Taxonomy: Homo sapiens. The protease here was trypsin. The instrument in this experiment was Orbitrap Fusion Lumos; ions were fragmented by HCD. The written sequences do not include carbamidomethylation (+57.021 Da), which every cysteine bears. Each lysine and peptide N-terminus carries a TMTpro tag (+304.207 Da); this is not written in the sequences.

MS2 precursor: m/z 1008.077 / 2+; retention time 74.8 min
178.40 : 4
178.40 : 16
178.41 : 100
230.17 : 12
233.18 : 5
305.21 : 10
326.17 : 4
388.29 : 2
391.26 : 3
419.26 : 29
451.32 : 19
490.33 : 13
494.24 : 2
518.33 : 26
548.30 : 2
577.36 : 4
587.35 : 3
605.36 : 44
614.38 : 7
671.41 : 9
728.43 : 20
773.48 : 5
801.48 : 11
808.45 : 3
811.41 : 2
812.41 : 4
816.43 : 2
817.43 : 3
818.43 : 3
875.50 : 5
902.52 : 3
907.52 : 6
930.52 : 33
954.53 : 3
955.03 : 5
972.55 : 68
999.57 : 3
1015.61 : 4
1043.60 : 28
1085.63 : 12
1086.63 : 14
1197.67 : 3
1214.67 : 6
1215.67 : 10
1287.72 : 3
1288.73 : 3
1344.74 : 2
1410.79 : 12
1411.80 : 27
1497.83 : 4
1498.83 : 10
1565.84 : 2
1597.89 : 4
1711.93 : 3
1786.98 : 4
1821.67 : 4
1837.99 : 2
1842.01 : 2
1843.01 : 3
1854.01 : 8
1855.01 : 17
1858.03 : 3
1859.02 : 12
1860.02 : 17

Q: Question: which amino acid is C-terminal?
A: K (lysine).

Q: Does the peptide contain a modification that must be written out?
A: No, none.

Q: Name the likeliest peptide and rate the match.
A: NVSPVELPFGGYK
Confidence: confident, 99%
Alternative assignments: none close

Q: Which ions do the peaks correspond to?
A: 451.32 [y1]; 614.38 [y2]; 671.41 [y3]; 728.43 [y4]; 875.50 [y5]; 972.55 [y6]; 1085.63 [y7]; 1214.67 [y8]; 1410.79 [y10]; 1497.83 [y11]; 419.26 [b1]; 518.33 [b2]; 605.36 [b3]; 801.48 [b5]; 930.52 [b6]; 1043.60 [b7]; 1287.72 [b9]; 1344.74 [b10]; 587.35 [b3-H2O]; 391.26 [a1]; 490.33 [a2]; 577.36 [a3]; 773.48 [a5]; 902.52 [a6]; 1015.61 [a7]; 999.57 [precursor-NH3++]; 326.17 [PVE internal]; 305.21 [cleaved tag]; 1086.63 [y7 13C]; 1288.73 [b9 13C]

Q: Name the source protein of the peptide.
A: 4-trimethylaminobutyraldehyde dehydrogenase (ALDH9A1, P49189), residues 449 to 461.

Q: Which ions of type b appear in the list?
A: b1, b2, b3, b5, b6, b7, b9 and b10.